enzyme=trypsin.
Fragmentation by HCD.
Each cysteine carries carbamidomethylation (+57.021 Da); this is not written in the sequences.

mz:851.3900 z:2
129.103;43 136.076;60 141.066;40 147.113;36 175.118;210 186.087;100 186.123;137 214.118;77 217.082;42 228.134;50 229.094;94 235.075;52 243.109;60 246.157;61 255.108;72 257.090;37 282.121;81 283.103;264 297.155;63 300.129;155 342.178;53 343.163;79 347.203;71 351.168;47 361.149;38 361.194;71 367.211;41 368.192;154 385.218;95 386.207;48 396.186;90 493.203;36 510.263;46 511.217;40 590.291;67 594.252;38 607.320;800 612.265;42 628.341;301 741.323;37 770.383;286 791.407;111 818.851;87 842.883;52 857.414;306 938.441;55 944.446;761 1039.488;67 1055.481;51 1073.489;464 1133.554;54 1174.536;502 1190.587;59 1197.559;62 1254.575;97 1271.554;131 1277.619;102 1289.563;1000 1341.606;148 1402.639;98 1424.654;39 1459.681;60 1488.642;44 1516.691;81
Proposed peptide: no peptide assigned
Observed mass: 1700.765 Da